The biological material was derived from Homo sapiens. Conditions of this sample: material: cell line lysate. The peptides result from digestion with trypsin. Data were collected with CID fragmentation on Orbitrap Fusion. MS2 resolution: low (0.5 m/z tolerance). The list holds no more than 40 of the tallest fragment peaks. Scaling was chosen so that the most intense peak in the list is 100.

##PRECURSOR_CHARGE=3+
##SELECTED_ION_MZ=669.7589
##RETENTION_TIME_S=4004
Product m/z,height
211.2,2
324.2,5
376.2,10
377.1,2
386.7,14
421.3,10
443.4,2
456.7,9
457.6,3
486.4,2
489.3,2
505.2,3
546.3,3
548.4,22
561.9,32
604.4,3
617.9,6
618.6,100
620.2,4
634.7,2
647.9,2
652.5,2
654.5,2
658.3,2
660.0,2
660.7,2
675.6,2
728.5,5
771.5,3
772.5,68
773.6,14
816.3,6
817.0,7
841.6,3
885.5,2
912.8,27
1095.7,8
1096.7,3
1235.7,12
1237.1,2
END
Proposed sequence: (tmt)-GVAASLLAPLLPEGIK(tmt)
Certainty: 99%
Calculated monoisotopic mass: 2006.2545 Da
Precursor mass error: +0.2 ppm
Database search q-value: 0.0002
Source protein: Formin-binding protein 4 (FNBP4, Q8N3X1)
Species: Homo sapiens
Order not fixed by the main ion series: G1-L6, P12-E13
Peak labels: 376.2 [y_1] | 377.1 [y_1 isotope] | 386.7 [y_5++] | 421.3 [b_7++] | 443.4 [y_6++] | 456.7 [b_8++] | 489.3 [y_2] | 505.2 [b_9++] | 546.3 [y_3] | 548.4 [y_8++] | 561.9 [b_10++] | 618.6 [b_11++] | 728.5 [b_6] | 772.5 [y_5] | 773.6 [y_5 isotope] | 841.6 [b_7] | 885.5 [y_6] | 912.8 [b_8] | 1095.7 [y_8] | 1096.7 [y_8 isotope] | 1235.7 [b_11]